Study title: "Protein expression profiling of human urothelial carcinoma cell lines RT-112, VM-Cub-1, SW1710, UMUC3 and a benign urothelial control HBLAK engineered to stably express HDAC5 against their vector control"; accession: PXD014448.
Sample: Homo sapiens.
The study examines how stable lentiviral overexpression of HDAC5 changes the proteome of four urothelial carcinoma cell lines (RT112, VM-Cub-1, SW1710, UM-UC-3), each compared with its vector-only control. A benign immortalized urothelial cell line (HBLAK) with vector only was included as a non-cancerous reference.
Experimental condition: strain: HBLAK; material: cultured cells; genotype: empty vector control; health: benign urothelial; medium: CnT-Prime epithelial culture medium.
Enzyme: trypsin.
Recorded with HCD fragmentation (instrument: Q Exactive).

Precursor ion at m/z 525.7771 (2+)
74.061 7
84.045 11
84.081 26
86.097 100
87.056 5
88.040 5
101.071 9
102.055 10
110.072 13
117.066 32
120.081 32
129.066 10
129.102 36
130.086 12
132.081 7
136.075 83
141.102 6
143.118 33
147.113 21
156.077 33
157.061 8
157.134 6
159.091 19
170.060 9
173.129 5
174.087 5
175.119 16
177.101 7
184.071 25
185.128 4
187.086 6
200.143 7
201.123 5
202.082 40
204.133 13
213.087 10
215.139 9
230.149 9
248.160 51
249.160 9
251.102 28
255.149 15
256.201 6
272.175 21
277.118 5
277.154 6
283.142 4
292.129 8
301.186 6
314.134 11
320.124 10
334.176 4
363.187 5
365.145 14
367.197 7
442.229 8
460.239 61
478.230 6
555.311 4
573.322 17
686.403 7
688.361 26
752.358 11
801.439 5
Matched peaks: 147.113: y1 | 248.160: y2 | 363.187: y3 | 460.239: y4 | 573.322: y5 | 686.403: y6 | 202.082: b2 | 365.145: b3 | 478.230: b4 | 688.361: b6 | 129.102: y1-H2O | 130.086: y1-NH3 | 230.149: y2-H2O | 442.229: y4-H2O | 555.311: y5-H2O | 184.071: b2-H2O | 117.066: a1 | 174.087: a2 | 213.087: PD internal | 249.160: YL-CO internal | 277.154: YL internal | 314.134: PDT internal | 334.176: GYL internal | 74.061: imm(T) | 84.081: imm(K-NH3) | 86.097: imm(L/I) | 88.040: imm(D) | 136.075: imm(Y)
Likeliest peptide: [+57.0215]-SGYLLPDTK
Confidence: likely, 75%
Observed mass: 1049.540 Da